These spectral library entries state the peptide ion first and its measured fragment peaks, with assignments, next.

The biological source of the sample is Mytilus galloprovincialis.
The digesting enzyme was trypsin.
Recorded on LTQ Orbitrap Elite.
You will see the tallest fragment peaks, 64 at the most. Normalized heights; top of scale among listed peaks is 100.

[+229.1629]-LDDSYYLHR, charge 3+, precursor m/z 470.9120
110.07 20 imm(H)
116.07 3
119.05 5
120.08 4
136.08 100 imm(Y)
158.09 2 y1-NH3
166.06 2
175.12 21 y1
223.16 3 internal-LH-CO
230.17 14 tag ion
246.16 2
248.18 2
251.15 5 internal-LH
251.25 10
253.25 8
255.25 5
255.26 11
259.26 4
259.27 15
278.12 2
295.15 10 y2-NH3
312.18 11 y2
315.26 5 a1
317.18 2
332.59 2
343.25 8 b1
376.28 2
386.26 2
386.30 2
408.24 3 y3-NH3
416.90 2
425.26 16 y3
428.72 2
458.28 12 b2
461.48 2
501.33 4
503.28 5
517.08 2
519.34 2
527.99 2
536.31 1
558.32 2
573.31 51 b3
588.33 15 y4
601.38 2
632.35 10 a4
642.33 4 b4-H2O
660.34 18 b4
668.61 2
713.66 3
777.40 2
785.76 2
795.41 10 a5
805.81 2
817.01 2
820.26 2
823.40 3 b5
835.40 2
907.87 2
1090.93 2
1213.57 2
1290.06 3
1381.92 3
1669.95 6
Confidence: firm

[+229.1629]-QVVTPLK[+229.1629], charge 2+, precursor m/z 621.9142
110.07 6
116.07 3
120.08 3
136.08 3
155.13 3
173.15 5
176.16 4
182.47 3
182.78 3
204.11 4
214.50 3
215.80 3
230.17 60 tag ion
247.20 4
251.25 91
253.25 66
255.25 41
255.26 100
259.26 20
259.27 82
267.76 3
275.13 3
321.42 3
329.76 3
330.23 21 a1
357.11 4
358.23 48 b1
359.84 3
376.28 25 y1
401.07 3
429.30 10 a2
443.87 4
453.27 4
456.31 3
457.30 34 b2
462.69 5
505.34 3
530.33 4
536.17 4
546.81 3
556.37 26 b3
586.41 43 y3
589.93 3
594.55 3
643.44 4
657.41 19 b4
664.65 4
665.33 4
687.46 21 y4
702.81 4
726.33 4
744.54 4
786.53 10 y5
862.90 4
885.60 7 y6
898.50 4
1034.03 4
1085.21 5
1085.69 11
1088.70 10
1124.06 5
1127.33 5
1237.80 4
1239.89 5
Confidence: good